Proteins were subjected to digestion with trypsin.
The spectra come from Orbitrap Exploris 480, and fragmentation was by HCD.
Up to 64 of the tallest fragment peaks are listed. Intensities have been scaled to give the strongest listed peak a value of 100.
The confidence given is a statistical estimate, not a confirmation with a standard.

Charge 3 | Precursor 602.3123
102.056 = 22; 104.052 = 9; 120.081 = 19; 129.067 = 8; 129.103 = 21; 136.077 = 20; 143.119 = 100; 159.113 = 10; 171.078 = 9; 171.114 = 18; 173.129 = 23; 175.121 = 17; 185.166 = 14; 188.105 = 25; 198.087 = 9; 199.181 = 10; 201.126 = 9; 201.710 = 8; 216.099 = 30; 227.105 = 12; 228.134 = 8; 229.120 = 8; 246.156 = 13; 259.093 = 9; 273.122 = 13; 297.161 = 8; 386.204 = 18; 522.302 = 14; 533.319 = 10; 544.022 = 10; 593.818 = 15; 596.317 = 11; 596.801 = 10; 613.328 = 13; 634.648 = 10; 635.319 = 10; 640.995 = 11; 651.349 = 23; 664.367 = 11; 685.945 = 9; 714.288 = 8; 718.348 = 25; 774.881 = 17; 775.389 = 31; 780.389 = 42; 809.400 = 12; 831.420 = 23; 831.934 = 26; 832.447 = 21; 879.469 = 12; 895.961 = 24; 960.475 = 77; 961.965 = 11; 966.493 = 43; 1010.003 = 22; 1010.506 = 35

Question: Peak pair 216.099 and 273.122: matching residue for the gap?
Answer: The gap comes to 57.023. The residue that fits is glycine (G), residue mass 57.021.

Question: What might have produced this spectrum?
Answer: NTGIINPESVEEYIAR
Match probability: 99%

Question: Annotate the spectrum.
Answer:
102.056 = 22 imm. E; 104.052 = 9 ?; 120.081 = 19 ?; 129.067 = 8 ?; 129.103 = 21 ?; 136.077 = 20 imm. Y; 143.119 = 100 ?; 159.113 = 10 ?; 171.078 = 9 ?; 171.114 = 18 ?; 173.129 = 23 ?; 175.121 = 17 y1; 185.166 = 14 ?; 188.105 = 25 a2; 198.087 = 9 b2-H2O; 199.181 = 10 ?; 201.126 = 9 ?; 201.710 = 8 ?; 216.099 = 30 b2; 227.105 = 12 ?; 228.134 = 8 ?; 229.120 = 8 ?; 246.156 = 13 y2; 259.093 = 9 ?; 273.122 = 13 b3; 297.161 = 8 ?; 386.204 = 18 b4; 522.302 = 14 y4; 533.319 = 10 ?; 544.022 = 10 ?; 593.818 = 15 ?; 596.317 = 11 ?; 596.801 = 10 y10++; 613.328 = 13 b6; 634.648 = 10 ?; 635.319 = 10 ?; 640.995 = 11 ?; 651.349 = 23 y5; 664.367 = 11 ?; 685.945 = 9 ?; 714.288 = 8 ?; 718.348 = 25 ?; 774.881 = 17 ?; 775.389 = 31 ?; 780.389 = 42 y6; 809.400 = 12 ?; 831.420 = 23 ?; 831.934 = 26 ?; 832.447 = 21 ?; 879.469 = 12 y7; 895.961 = 24 ?; 960.475 = 77 ?; 961.965 = 11 ?; 966.493 = 43 y8; 1010.003 = 22 ?; 1010.506 = 35 ?

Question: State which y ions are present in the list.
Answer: y1, y2, y4, y5, y6, y7, y8 and y10.